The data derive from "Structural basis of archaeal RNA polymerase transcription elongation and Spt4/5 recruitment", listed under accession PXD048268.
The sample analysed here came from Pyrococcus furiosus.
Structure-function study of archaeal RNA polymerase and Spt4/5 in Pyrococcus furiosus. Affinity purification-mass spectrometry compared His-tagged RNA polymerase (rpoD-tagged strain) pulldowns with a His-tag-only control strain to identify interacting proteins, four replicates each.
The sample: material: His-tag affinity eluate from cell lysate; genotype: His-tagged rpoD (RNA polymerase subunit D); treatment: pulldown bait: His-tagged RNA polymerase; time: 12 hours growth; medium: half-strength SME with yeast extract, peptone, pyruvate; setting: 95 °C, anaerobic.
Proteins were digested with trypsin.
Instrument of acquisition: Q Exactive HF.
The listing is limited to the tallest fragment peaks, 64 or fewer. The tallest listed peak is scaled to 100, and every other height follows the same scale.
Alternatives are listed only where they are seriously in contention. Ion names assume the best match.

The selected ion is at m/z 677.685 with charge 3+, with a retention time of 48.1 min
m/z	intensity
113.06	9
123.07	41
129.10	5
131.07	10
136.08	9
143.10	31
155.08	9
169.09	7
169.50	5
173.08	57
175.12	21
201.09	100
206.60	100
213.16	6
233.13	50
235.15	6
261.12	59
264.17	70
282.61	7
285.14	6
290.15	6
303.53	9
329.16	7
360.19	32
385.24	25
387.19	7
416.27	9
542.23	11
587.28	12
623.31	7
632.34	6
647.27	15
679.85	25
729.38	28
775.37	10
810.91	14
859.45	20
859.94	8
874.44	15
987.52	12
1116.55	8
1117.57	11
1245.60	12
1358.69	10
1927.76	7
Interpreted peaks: y1 +R (175.12), y2 +D (290.15), y5 +NNE (647.27), y6 +K (775.37), y7 +V (874.44), y8 +I (987.52), y9 +E (1116.55), y10 +E (1245.60), y10^2+ (623.31), y11 +L (1358.69), y11^2+ (679.85), y12^2+ +V (729.38), y13^2+ +Y (810.91), y14^2+ +P (859.45), b2 +AE (201.09), int PYV (360.19), Imm-Y (136.08)
Suggested sequence: AELPYVLEEIVKNNEDR, 0.99
Modifications: none
Bond coverage: 13 of 16
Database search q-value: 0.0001
Precursor neutral mass: 2030.033 Da